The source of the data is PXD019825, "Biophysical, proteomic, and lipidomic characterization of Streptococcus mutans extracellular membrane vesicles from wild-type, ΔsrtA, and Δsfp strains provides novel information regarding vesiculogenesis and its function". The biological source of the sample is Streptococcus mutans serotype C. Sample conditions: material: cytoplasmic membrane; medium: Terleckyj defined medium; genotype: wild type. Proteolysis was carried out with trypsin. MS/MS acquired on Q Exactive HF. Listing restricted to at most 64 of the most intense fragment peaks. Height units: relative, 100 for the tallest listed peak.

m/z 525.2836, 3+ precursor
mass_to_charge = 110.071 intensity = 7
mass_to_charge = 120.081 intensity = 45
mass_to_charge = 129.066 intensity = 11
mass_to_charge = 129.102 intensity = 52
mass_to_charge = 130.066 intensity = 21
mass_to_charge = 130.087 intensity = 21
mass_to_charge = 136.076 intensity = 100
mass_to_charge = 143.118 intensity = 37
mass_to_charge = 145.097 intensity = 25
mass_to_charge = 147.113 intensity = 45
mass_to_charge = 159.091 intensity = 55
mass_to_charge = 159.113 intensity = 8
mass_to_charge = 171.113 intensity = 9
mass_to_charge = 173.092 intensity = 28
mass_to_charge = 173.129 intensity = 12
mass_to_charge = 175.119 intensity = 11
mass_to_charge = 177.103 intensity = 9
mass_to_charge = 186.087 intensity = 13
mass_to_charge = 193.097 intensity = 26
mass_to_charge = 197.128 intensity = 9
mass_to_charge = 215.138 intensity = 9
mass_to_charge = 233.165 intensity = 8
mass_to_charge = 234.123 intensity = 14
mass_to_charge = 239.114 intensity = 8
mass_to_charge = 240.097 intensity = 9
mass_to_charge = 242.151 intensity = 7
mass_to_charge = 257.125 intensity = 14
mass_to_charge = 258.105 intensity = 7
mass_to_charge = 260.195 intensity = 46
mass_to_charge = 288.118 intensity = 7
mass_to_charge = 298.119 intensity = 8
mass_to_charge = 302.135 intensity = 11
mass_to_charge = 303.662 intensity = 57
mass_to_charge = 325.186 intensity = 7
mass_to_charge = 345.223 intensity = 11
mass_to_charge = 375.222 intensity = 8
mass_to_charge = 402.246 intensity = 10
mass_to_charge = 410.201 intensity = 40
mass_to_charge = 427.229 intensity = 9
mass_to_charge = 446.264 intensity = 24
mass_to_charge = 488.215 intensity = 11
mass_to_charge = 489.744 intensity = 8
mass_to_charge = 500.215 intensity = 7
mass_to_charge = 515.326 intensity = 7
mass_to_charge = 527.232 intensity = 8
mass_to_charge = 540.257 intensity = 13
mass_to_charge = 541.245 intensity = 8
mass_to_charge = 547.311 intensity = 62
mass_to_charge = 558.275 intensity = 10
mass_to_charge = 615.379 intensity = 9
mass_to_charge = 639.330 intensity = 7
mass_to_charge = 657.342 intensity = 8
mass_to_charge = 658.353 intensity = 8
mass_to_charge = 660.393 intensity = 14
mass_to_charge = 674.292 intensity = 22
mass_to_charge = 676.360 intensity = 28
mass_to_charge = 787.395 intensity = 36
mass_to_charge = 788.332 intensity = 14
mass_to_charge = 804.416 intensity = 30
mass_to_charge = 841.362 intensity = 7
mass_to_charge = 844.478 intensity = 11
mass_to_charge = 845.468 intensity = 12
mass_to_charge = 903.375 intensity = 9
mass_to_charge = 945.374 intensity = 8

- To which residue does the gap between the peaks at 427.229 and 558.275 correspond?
  Delta = 131.046; match: methionine (M) (residue mass 131.040).

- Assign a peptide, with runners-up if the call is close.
  QQIGMVLQETWLK (prob. 99%)

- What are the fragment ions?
  129.102 → y1-H2O
130.087 → y1-NH3
147.113 → y1
159.091 → W immonium
239.114 → b2-H2O
240.097 → b2-NH3
257.125 → b2
260.195 → y2
410.201 → b4-NH3
427.229 → b4
540.257 → b5-H2O
541.245 → b5-NH3
558.275 → b5
639.330 → b6-H2O
657.342 → b6
658.353 → y5-H2O
676.360 → y5
787.395 → y6-NH3
804.416 → y6
Probably co-isolated: TAEWIEGQITADLK/3 at m/z 525.61, with b2 173.092, b3 302.135, y3 375.222, y4 446.264, b4 488.215, y5 547.311, y6 660.393, y8 845.468